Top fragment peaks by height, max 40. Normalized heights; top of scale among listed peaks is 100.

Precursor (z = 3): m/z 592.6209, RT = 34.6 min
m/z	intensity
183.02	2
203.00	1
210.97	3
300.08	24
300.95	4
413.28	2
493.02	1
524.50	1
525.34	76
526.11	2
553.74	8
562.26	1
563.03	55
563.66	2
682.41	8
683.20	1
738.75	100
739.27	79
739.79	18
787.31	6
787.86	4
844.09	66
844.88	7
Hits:
#1 KGDTFSCMVGHEALPLA (0.90)
Mods: none
Formula: C77H122N20O24S2
Bond coverage: 5 of 16
Protein: Immunoglobulin heavy constant alpha 1 (IGHA1, P01876)
Location: 307-323
Measured neutral mass: 1774.841 Da
Matched peaks: y3 +PLA 300.08, y4 +L 413.28, b7 739.27, b13(2+) 682.41, b15(2+) +LP 787.31, b15(3+) 525.34, b16(2+) +L 844.09, b16(3+) 563.03, b14(2+) or y14(2+) 738.75

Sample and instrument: Sample: Homo sapiens. Cleaved with trypsin. Acquisition was done on LTQ Orbitrap Velos. Fragment masses are of low resolution, good to about 0.5 m/z.